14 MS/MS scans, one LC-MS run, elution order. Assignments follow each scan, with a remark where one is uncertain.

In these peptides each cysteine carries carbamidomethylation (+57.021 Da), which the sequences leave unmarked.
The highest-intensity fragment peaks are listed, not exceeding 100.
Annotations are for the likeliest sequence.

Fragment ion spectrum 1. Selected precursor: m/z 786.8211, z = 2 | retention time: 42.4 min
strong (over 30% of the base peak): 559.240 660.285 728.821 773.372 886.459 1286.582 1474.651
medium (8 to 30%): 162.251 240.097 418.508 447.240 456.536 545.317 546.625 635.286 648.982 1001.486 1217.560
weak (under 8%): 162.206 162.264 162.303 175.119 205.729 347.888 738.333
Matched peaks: 175.119 (y1 +R); 559.240 (y4 +SHC); 660.285 (y5 +T); 773.372 (y6 +L); 886.459 (y7 +L); 1001.486 (y8 +D); 1217.560 (y10 +DT); 1286.582 (y11-H3PO4)
Call: STS[+79.9663]DTDLLTSHCR (favoured); S[+79.9663]TSDTDLLTSHCR (outside chance)
The site of the modification is ambiguous.
Neutral mass: 1571.628 Da

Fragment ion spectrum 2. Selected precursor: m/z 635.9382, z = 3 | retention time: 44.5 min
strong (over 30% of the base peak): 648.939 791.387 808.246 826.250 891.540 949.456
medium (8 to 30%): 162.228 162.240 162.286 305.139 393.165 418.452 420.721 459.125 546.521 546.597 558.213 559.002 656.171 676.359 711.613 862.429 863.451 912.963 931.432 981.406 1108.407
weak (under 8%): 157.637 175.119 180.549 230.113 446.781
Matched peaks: 175.119 (y1 +R); 676.359 (y6); 791.387 (y7 +D); 862.429 (y8 +A); 949.456 (y9 +S); 558.213 (b10 2+); 826.250 (b7-H2O)
Call: RGS[+79.9663]CDTSISADTEASIR (uncertain); RGSCDT[+79.9663]SISADTEASIR (outside chance); RGSCDTS[+79.9663]ISADTEASIR (outside chance)
The site of the modification is ambiguous.
Neutral mass: 1904.793 Da

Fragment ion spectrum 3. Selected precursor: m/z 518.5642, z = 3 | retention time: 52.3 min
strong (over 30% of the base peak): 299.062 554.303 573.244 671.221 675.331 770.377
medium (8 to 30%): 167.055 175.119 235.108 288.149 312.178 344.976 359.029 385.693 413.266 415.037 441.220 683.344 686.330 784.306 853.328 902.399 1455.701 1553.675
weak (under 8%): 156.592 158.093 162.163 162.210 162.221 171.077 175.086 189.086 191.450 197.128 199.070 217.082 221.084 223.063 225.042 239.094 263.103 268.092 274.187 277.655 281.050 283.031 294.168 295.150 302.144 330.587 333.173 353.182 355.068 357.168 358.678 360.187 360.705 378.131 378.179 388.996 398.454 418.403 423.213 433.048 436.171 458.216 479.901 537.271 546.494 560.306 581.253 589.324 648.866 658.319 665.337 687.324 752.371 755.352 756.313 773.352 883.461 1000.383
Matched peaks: 175.119 (y1 +R); 312.178 (y2 +H); 156.592 (y2 2+); 441.220 (y3 +E); 554.303 (y4 +L); 277.655 (y4 2+); 683.344 (y5 +E); 770.377 (y6 +S); 385.693 (y6 2+); 883.461 (y7 +L); 288.149 (b2 +RM); 671.221 (b5 +S[+79.9663]TD); 784.306 (b6 +L); 436.171 (b7 2+ +S); 1000.383 (b8 +E); 158.093 (y1-NH3); 294.168 (y2-H2O); 295.150 (y2-NH3); 423.213 (y3-H2O); 665.337 (y5-H2O); 333.173 (y5-H2O 2+); 752.371 (y6-H2O); 357.168 (b3-H3PO4); 458.216 (b4-H3PO4); 573.244 (b5-H3PO4); 686.330 (b6-H3PO4); 853.328 (b7-H2O); 902.399 (b8-H3PO4); 756.313 (a6); 1553.675 (prec); 189.086 (int TD-CO); 199.070 (int TD-H2O); 217.082 (int TD)
Call: RMS[+79.9663]TDLSELEHR (favoured); RMST[+79.9663]DLSELEHR (outside chance)
The site of the modification is ambiguous.
Neutral mass: 1552.671 Da

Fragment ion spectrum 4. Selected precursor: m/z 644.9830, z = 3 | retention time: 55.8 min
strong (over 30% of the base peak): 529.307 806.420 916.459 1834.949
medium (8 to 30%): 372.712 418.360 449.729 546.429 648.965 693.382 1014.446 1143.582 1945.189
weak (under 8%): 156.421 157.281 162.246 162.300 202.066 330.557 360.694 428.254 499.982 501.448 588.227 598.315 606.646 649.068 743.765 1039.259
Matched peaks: 529.307 (y4); 806.420 (y6 +NY); 428.254 (b4); 1014.446 (b10); 916.459 (b10-H3PO4); 1143.582 (b12-H3PO4)
Call: RLGTFGS[+79.9663]AGSINYPERK (uncertain); RLGTFGSAGS[+79.9663]INYPERK (outside chance); RLGT[+79.9663]FGSAGSINYPERK (outside chance)
The site of the modification is ambiguous.
Neutral mass: 1931.927 Da

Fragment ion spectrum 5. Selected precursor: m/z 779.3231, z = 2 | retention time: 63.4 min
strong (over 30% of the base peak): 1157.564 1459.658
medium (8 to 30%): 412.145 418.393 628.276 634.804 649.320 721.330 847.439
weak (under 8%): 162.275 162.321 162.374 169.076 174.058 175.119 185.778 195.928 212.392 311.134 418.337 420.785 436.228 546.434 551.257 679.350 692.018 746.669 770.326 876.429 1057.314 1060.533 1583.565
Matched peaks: 175.119 (y1 +R); 436.228 (y3 +NF); 551.257 (y4 +D); 679.350 (y5 +K); 847.439 (y7 +PA); 628.276 (y11 2+); 174.058 (b1 +[+42.0106]-M); 1157.564 (y11-H3PO4)
Call: [+42.0106]-MEPSGS[+79.9663]PAKDNFR (favoured); [+42.0106]-MEPS[+79.9663]GSPAKDNFR (outside chance)
The site of the modification is ambiguous.
Neutral mass: 1556.632 Da

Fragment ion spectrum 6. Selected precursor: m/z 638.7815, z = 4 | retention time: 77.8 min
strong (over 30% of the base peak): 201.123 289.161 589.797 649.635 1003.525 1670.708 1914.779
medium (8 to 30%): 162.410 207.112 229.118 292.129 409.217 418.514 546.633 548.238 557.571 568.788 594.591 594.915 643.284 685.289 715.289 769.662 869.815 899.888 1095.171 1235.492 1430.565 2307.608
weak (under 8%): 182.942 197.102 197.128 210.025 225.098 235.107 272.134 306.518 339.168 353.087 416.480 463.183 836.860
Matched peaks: 289.161 (y2 +NR); 548.238 (y5 +SGD); 685.289 (y6 +H); 1235.492 (y10); 715.289 (y12 2+ +GH); 1670.708 (y14 +LQ); 557.571 (y14 3+); 899.888 (y15 2+ +Q); 229.118 (b2 +DL); 272.134 (y2-NH3); 463.183 (y8-H2O 2+); 339.168 (b3-H2O); 201.123 (a2); 197.102 (int HS-CO); 207.112 (int SF-CO); 225.098 (int HS); 235.107 (int SF); 292.129 (int YQ)
Call: DLQSFYQLQGHYEEEHSGDNR (probable)
Matched intensity: 49%
Bond coverage: 8 of 20
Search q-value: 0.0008
Neutral mass: 2551.097 Da

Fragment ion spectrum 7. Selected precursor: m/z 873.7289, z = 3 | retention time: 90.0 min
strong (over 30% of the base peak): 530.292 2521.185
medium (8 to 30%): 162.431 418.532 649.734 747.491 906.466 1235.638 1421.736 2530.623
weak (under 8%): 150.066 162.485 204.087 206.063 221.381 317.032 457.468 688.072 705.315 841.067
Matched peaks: 530.292 (y6); 906.466 (y9 +YNV); 1235.638 (y12 +SEL); 841.067 (prec-H3PO4 3+)
Call: S[+79.9663]QSQHELDEHLSELYNVPAASGK (uncertain); SQS[+79.9663]QHELDEHLSELYNVPAASGK (outside chance)
The site of the modification is ambiguous.
Neutral mass: 2618.165 Da

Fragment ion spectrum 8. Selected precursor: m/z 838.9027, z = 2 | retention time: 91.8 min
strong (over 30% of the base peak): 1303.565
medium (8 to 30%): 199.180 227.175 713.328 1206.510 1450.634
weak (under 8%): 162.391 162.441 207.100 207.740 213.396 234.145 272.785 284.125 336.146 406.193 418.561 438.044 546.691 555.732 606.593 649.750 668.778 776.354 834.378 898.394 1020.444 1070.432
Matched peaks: 234.145 (y2 +SK); 406.193 (y4 +GD); 834.378 (y8); 1020.444 (y10 +GE); 1206.510 (y12 +GE); 1303.565 (y13 +P); 1450.634 (y14 +F); 227.175 (b2 +LL); 199.180 (a2); 284.125 (int PGE)
Call: LLFPGEGEGELEGDSK (probable)
Matched intensity: 78%
Bond coverage: 7 of 15
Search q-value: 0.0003
Neutral mass: 1675.791 Da

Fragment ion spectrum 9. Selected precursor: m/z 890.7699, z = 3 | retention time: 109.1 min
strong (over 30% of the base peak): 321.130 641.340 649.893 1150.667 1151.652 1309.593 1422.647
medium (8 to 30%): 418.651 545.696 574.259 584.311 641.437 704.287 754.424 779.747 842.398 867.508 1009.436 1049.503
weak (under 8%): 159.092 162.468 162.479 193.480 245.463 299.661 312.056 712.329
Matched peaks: 641.340 (y6); 754.424 (y7 +L); 867.508 (y8 +L); 1150.667 (y11 +PSV); 704.287 (b12 2+); 1309.593 (b12-H3PO4)
Call: S[+79.9663]ASTEATHEIHYIPSVLLGPPQSR (uncertain); SAS[+79.9663]TEATHEIHYIPSVLLGPPQSR (outside chance); SASTEATHEIHY[+79.9663]IPSVLLGPPQSR (outside chance); SAST[+79.9663]EATHEIHYIPSVLLGPPQSR (outside chance)
The site of the modification is ambiguous.
Neutral mass: 2669.288 Da

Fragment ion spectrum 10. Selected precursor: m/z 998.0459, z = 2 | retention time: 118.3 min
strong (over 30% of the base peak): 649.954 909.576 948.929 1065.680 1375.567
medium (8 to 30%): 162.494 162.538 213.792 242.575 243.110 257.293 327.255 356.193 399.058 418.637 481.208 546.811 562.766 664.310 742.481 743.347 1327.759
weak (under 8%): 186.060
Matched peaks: 909.576 (y8); 1065.680 (y10 +GV); 243.110 (b2 +NQ); 356.193 (b3 +L)
Call: NQLCDWLGVPRPVLVTK (probable)
Matched intensity: 32%
Bond coverage: 4 of 16
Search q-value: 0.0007
Neutral mass: 1994.077 Da

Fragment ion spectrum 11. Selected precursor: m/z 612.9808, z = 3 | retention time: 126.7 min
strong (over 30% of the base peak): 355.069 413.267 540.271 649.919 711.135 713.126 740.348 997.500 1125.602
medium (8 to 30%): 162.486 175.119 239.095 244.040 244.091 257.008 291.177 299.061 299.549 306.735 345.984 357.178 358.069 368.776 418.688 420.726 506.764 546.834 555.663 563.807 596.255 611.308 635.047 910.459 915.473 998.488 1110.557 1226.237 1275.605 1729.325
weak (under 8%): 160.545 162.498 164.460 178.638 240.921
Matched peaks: 175.119 (y1 +R); 540.271 (y4 +PMH); 611.308 (y5 +A); 740.348 (y6 +E); 910.459 (y8 +GL); 997.500 (y9 +S); 1110.557 (y10 +L); 357.178 (int LDQ)
Call: QELDQLLSGLEAPMHR (probable)
Matched intensity: 30%
Bond coverage: 7 of 15
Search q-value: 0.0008
Neutral mass: 1835.921 Da

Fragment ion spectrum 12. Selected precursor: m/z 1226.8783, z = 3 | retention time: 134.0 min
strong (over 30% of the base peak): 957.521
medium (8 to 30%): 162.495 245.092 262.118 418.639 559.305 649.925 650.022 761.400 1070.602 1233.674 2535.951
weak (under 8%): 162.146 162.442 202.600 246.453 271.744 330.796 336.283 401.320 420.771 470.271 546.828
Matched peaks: 559.305 (y5); 761.400 (y7 +TT); 957.521 (y9 +PV); 1070.602 (y10 +L); 1233.674 (y11 +Y); 262.118 (b2 +NF); 245.092 (b2-NH3)
Call: NFS[+79.9663]PLATDIM[+15.9949]SHTCGSLDESADYLPVTTPSVEK (outside chance); NFSPLATDIM[+15.9949]SHTCGSLDES[+79.9663]ADYLPVTTPSVEK (outside chance); NFSPLATDIM[+15.9949]SHTCGS[+79.9663]LDESADYLPVTTPSVEK (outside chance); NFSPLATDIM[+15.9949]S[+79.9663]HTCGSLDESADYLPVTTPSVEK (outside chance)
The site of the modification is ambiguous.
Neutral mass: 3677.613 Da

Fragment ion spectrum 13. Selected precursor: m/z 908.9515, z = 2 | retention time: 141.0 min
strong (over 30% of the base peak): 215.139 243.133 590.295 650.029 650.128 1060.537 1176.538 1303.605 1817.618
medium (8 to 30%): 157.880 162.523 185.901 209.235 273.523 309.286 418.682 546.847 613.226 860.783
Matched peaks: 590.295 (y4); 1060.537 (y8); 1303.605 (y10 +QD); 243.133 (b2 +EI); 215.139 (a2)
Call: EIVTAQDLEDIWEQK (probable)
Matched intensity: 43%
Bond coverage: 4 of 14
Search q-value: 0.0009
Neutral mass: 1815.888 Da

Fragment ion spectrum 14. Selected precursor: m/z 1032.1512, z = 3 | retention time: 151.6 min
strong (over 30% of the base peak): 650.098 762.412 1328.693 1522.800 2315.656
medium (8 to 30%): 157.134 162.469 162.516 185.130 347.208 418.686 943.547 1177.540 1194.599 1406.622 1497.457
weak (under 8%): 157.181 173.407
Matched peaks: 1328.693 (y11); 1522.800 (y13 +PP); 185.130 (b2 +AL); 1177.540 (b10); 157.134 (a2)
Call: ALSYDDNLERPMS[+79.9663]PPPTDINISNLWR (uncertain)
Neutral mass: 3093.432 Da

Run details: Derived from Carassius carassius. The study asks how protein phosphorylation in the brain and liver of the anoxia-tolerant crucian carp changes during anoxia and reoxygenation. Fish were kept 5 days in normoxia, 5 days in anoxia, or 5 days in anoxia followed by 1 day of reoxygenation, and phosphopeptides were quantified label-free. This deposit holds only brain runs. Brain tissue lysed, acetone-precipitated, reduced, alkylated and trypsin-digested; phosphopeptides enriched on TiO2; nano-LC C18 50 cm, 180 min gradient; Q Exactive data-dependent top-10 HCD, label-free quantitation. The peptides come from proteins digested with trypsin. The experiment used Q Exactive as its mass spectrometer.